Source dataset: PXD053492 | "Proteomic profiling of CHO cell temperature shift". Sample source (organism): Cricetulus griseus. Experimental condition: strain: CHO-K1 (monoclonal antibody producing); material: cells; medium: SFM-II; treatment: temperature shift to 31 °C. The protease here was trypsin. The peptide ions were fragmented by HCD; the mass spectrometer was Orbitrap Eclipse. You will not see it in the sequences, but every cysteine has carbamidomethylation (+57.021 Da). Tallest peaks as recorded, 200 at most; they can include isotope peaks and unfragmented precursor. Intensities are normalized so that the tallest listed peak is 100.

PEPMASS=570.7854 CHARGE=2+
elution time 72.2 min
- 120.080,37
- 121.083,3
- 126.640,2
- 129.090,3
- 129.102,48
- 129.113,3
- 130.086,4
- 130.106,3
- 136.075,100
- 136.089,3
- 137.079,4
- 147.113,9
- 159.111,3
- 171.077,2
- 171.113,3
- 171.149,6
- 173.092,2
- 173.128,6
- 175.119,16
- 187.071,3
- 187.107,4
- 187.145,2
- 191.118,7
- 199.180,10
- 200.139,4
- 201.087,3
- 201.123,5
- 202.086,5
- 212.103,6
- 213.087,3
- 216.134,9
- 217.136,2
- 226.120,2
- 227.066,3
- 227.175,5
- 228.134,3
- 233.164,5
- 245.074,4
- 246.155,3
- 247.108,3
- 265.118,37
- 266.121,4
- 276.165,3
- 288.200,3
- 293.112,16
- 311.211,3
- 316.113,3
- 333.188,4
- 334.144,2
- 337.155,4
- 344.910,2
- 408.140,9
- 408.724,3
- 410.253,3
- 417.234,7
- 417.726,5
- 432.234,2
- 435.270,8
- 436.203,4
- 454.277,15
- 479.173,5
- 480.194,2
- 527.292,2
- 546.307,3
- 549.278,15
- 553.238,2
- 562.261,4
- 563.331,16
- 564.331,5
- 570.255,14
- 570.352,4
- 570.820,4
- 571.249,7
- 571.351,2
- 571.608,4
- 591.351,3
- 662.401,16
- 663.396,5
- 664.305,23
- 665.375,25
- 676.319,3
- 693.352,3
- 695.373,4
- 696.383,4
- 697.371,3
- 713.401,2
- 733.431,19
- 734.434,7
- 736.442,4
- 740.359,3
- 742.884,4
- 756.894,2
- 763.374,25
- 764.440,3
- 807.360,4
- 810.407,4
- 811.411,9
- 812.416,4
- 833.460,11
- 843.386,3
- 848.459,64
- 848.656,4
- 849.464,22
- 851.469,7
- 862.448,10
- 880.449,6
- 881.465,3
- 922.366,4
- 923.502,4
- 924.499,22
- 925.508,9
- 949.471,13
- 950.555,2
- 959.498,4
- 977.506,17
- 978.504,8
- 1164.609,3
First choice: YEDAVQFIR
Estimated probability: 99%
Modifications: none
Elemental formula: C52H77N13O16
Precursor error: -4.3 ppm
Cleavages seen: 8 of 8
Residues whose order the peaks leave open: none
Fragment assignments:
F immonium: 120.080
F immonium 13C: 121.083
R immonium: 129.113
Y immonium: 136.075
Y immonium 13C: 137.079
int. AV: 171.113
y(1): 175.119
int. DA: 187.071
int. VQ-CO: 200.139
int. ED-H2O: 227.066
int. VQ: 228.134
int. ED: 245.074
a(2): 265.118
a(2) 13C: 266.121
y(2): 288.200
b(2): 293.112
int. EDA: 316.113
b(3): 408.140
y(3): 435.270
b(4): 479.173
y(4)-NH3: 546.307
y(4): 563.331
y(4) 13C: 564.331
y(5): 662.401
y(6): 733.431
y(6) 13C: 734.434
y(7): 848.459
y(7) 13C: 849.464
y(8)-H2O: 959.498
y(8): 977.506
y(8) 13C: 978.504